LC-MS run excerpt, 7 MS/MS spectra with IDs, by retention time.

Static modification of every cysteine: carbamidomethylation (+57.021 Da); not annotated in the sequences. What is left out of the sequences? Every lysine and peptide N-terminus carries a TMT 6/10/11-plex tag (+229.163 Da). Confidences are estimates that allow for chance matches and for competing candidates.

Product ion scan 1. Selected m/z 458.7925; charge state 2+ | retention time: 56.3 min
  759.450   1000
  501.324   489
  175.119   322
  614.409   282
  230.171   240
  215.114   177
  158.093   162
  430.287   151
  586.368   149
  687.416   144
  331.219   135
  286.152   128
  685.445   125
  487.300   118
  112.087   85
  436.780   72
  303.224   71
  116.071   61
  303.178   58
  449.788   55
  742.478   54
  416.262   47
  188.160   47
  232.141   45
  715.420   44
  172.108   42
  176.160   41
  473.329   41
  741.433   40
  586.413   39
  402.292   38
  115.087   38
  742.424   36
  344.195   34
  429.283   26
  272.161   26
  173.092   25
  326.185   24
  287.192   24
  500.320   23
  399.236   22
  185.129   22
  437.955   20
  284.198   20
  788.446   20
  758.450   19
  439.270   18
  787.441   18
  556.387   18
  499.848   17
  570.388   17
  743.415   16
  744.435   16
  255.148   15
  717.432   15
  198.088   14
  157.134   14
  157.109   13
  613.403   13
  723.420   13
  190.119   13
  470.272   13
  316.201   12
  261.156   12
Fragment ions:
y1 +R 175.12
y2 +G 232.14
y3 +A 303.18
y4 +I 416.26
y5 +A 487.30
y6 +V 586.37
b1 +T 331.22
b2 +V 430.29
b3 +A 501.32
b4 +I 614.41
b5 +A 685.45
y1-18 157.11
y1-17 158.09
y2-17 215.11
y3-17 286.15
y4-17 399.24
y5-17 470.27
a1 303.22
a2 402.29
a3 473.33
a4 586.41
precursor-18^2 449.79
internal AI-28 157.13
internal AI 185.13
internal VAI 284.20
R-17 immonium 112.09
tag ion 230.17
Potential peptides:
#1 TVAIAGR	99%
PTMs: only the fixed ones
Bond coverage: 6 of 6
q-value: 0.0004
Order not fixed by the main ion series: none

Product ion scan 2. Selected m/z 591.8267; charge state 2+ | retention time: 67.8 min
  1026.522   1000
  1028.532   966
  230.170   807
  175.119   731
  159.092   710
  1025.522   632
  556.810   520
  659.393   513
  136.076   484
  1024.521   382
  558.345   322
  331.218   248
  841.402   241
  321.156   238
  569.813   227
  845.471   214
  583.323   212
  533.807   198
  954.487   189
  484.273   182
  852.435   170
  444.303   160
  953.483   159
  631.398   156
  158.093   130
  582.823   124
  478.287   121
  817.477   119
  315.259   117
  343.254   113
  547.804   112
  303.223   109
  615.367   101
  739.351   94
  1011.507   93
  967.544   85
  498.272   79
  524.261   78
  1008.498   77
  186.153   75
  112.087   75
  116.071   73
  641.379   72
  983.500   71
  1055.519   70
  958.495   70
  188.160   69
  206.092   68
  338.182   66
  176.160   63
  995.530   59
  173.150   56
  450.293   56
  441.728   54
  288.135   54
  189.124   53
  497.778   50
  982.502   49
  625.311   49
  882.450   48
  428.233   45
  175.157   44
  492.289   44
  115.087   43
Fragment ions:
y1 +R 175.12
y2 +Y 338.18
y3 +W 524.26
y4 +T 625.31
y5 +N 739.35
y6 +L 852.44
b1 +T 331.22
b2 +L 444.30
b3 +N 558.35
b4 +T 659.39
b5 +W 845.47
y1-17 158.09
y2-17 321.16
b4-18 641.38
a1 303.22
a4 631.40
a5 817.48
precursor-18^2 582.82
R-17 immonium 112.09
Y immonium 136.08
W immonium 159.09
tag ion 230.17
Potential peptides:
#1 TLNTWYR	99%
PTMs: only the fixed ones
Bond coverage: 6 of 6
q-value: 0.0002
Order not fixed by the main ion series: none

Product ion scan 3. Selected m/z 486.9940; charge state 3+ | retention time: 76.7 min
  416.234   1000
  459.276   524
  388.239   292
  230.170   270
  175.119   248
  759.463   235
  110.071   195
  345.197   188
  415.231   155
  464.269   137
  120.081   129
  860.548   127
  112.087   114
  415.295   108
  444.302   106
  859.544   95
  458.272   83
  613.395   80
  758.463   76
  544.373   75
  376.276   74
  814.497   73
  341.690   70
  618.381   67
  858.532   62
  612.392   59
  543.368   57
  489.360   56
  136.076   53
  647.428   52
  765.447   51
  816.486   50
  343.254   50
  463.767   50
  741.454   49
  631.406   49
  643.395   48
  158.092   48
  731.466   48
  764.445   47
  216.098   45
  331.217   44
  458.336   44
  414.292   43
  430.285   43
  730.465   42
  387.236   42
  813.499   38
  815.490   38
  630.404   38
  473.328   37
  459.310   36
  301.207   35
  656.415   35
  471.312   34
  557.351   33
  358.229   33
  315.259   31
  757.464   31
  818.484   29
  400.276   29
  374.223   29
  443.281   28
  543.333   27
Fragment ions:
y1 +K 376.28
y2 +L 489.36
b1 +T 331.22
b2 +I 444.30
b3 +V 543.37
b4 +S 630.40
b5 +Q 758.46
b4-18 612.39
a5 730.47
tag ion 230.17
Potential peptides:
#1 TIVSQVILK	90%
PTMs: only the fixed ones
Bond coverage: 7 of 8
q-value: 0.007
Order not fixed by the main ion series: V6-I7

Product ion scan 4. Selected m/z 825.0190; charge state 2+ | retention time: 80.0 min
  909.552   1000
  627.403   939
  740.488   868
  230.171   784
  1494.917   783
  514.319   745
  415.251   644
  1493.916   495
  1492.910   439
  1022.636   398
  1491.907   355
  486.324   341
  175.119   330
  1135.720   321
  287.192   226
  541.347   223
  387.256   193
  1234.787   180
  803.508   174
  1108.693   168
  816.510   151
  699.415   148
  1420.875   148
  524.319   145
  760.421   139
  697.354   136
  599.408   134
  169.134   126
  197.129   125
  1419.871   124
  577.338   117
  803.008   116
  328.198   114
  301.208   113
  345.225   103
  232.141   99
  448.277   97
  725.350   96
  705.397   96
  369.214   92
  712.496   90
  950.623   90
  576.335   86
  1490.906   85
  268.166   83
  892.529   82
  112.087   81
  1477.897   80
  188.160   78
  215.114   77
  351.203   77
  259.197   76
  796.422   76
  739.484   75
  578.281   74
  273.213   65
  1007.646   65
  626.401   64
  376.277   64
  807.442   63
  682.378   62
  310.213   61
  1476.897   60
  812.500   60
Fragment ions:
y1 +R 175.12
y2 +G 232.14
y3 +L 345.23
y5 +PV 541.35
y7 +GT 699.42
y8 +I 812.50
y9 +P 909.55
y10 +L 1022.64
y11 +I 1135.72
y12 +V 1234.79
b1 +G 287.19
b2 +Q 415.25
b3 +V 514.32
b4 +I 627.40
b5 +L 740.49
b7 +PI 950.62
b8 +G 1007.65
b9 +T 1108.69
y2-17 215.11
y3-17 328.20
y5-17 524.32
y9-17 892.53
a1 259.20
a2 387.26
a3 486.32
a4 599.41
a5 712.50
precursor-17^2 816.51
internal PV-28 169.13
internal PV 197.13
internal PIG 268.17
internal PVL 310.21
internal PIGT 369.21
R-17 immonium 112.09
tag ion 230.17
Potential peptides:
#1 GQVILPIGTPVLGR	99%
PTMs: only the fixed ones
Bond coverage: 12 of 13
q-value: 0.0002
Order not fixed by the main ion series: P10-V11

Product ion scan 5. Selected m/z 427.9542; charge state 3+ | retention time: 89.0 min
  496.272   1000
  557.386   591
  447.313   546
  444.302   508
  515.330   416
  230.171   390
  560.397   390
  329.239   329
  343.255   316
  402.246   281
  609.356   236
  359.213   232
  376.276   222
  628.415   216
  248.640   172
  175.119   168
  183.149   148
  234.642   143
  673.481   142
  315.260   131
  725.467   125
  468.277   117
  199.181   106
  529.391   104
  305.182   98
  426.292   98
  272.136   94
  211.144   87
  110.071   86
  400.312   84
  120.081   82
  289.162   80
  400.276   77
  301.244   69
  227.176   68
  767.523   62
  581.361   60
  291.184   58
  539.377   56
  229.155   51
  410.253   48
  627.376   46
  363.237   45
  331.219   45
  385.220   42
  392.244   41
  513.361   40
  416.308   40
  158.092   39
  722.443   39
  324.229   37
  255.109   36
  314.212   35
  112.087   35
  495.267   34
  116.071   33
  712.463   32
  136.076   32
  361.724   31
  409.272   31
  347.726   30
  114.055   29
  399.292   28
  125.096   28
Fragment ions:
y1 +R 175.12
y2 +N 289.16
y3 +L 402.25
y4 +L 515.33
y5 +L 628.42
y6 +P 725.47
y6^2 363.24
b1 +I 343.26
b2 +T 444.30
b3 +L 557.39
b5 +PL 767.52
y1-17 158.09
y2-17 272.14
y3-17 385.22
b2-18 426.29
b3-18 539.38
a1 315.26
a2 416.31
a3 529.39
internal LPL 324.23
R-17 immonium 112.09
tag ion 230.17
Potential peptides:
#1 ITLPLLLNR	99%
PTMs: only the fixed ones
Bond coverage: 8 of 8
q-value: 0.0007
Order not fixed by the main ion series: none

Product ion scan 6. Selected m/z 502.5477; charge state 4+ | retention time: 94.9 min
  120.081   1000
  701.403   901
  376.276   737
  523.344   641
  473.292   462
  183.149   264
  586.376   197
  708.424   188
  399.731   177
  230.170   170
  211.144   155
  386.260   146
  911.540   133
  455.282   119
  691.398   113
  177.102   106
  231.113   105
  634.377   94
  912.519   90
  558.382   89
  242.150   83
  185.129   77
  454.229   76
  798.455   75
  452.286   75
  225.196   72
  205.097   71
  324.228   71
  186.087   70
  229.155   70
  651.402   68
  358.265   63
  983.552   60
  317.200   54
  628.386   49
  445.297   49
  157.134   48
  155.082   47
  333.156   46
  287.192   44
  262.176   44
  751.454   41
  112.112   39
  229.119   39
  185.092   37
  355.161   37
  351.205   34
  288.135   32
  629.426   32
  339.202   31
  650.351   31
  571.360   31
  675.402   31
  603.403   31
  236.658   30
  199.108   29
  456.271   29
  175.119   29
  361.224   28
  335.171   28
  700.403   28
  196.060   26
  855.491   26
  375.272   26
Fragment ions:
y1 +K 376.28
y2 +F 523.34
y2^2 262.18
y3 +Q 651.40
y4 +G 708.42
y5 +F 855.49
y6 +G 912.52
y7 +A 983.55
b1 +G 287.19
b2 +V 386.26
b3 +S 473.29
b4 +L 586.38
b5 +D 701.40
b6 +P 798.46
b7 +I 911.54
y3-17 634.38
y4-17 691.40
b3-18 455.28
a2 358.27
a3 445.30
a4 558.38
internal LA-28 157.13
internal GF-28 177.10
internal PI-28 183.15
internal LA 185.13
internal GQ 186.09
internal GF 205.10
internal PI 211.14
internal LD 229.12
internal LAG 242.15
internal PIL 324.23
internal FGQ 333.16
internal PILAG 452.29
F immonium 120.08
tag ion 230.17
Potential peptides:
#1 GVSLDPILAGFGQFK	99%
PTMs: only the fixed ones
Bond coverage: 14 of 14
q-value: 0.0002
Order not fixed by the main ion series: none

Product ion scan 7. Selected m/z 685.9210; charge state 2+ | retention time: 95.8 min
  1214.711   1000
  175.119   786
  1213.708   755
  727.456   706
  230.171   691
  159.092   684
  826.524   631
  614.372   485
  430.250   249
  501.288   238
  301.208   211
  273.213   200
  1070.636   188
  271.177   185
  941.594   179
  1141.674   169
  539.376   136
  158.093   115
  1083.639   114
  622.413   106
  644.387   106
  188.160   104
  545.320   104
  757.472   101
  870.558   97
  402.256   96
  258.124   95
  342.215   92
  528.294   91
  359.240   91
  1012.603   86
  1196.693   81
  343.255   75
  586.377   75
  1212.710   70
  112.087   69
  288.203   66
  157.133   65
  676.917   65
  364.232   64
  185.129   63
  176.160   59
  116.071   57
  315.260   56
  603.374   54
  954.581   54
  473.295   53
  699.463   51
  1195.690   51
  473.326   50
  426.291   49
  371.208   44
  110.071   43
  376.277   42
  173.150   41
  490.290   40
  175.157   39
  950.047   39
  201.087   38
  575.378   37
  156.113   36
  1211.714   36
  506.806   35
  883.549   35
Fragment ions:
y1 +R 175.12
y2 +L 288.20
y3 +A 359.24
y4 +W 545.32
y5 +V 644.39
y6 +L 757.47
y7 +L 870.56
y8 +A 941.59
y9 +E 1070.64
b1 +A 301.21
b2 +E 430.25
b3 +A 501.29
b4 +L 614.37
b5 +L 727.46
b6 +V 826.52
b7 +W 1012.60
b8 +A 1083.64
y1-17 158.09
y2-17 271.18
y3-17 342.22
y4-17 528.29
a1 273.21
a2 402.26
a3 473.30
a4 586.38
a5 699.46
precursor-18^2 676.92
internal AL-28 157.13
internal AL 185.13
internal EA 201.09
internal WA 258.12
internal WAL 371.21
R-17 immonium 112.09
W immonium 159.09
tag ion 230.17
Potential peptides:
#1 AEALLVWALR	99%
PTMs: only the fixed ones
Bond coverage: 9 of 9
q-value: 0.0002
Order not fixed by the main ion series: none

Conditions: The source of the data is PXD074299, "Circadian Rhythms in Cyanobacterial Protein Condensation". Derived from Synechococcus elongatus PCC 7942 = FACHB-805. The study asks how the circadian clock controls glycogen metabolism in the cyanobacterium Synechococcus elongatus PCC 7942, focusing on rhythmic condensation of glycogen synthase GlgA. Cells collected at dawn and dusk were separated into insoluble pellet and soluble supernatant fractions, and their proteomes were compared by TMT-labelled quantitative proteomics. The sample: strain: PCC 7942; time: dusk; extract: insoluble pellet fraction. The proteins underwent trypsin digestion. Acquisition details: instrument Orbitrap Fusion Lumos, fragmentation HCD.